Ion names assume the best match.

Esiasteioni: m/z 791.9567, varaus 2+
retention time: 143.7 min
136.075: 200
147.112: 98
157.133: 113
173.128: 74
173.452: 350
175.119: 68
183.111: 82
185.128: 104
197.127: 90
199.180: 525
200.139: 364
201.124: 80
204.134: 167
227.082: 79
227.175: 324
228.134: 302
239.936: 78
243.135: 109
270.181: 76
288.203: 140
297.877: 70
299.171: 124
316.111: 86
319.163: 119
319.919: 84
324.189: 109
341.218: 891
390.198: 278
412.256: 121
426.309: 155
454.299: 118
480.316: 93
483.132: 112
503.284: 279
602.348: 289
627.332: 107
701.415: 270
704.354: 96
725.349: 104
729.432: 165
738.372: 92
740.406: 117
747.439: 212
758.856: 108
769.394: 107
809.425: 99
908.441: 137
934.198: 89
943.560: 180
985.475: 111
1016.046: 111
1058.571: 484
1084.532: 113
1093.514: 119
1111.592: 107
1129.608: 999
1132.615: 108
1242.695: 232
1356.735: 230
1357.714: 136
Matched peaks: 147.112 (y1 +K) | 204.134 (y2 +G) | 319.163 (y3 +D) | 390.198 (y4 +A) | 503.284 (y5 +I) | 602.348 (y6 +V) | 701.415 (y7 +V) | 1058.571 (y10 +DEI) | 1129.608 (y11 +A) | 1242.695 (y12 +I) | 1356.735 (y13 +N) | 227.175 (b2 +IL) | 341.218 (b3 +N) | 454.299 (b4 +I) | 1111.592 (y11-H2O) | 324.189 (b3-NH3) | 199.180 (a2) | 426.309 (a4) | 157.133 (internal IA-CO) | 185.128 (internal IA) | 200.139 (internal LN-CO) | 228.134 (internal LN) | 243.135 (internal EI) | 299.171 (internal NIA) | 316.111 (internal ADE) | 412.256 (internal LNIA)
Best candidate: ILNIADEIVVIADGK
Certainty: 99%
Chemical formula: C71H123N17O23
Error: +0.7 ppm
Share of listed intensity explained: 64%
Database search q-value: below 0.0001
Protein match: Putative FeS assembly ATPase SufC (CLOSTASPAR_04785, C0D688)
Observed mass: 1581.899 Da

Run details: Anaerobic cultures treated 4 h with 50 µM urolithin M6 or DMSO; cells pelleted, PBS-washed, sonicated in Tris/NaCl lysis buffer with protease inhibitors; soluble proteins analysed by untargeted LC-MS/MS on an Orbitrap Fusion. Conditions of this sample: material: cell lysate; treatment: vehicle (DMSO); time: 4 h. Proteins were cut into peptides with trypsin. Instrument = Orbitrap Fusion.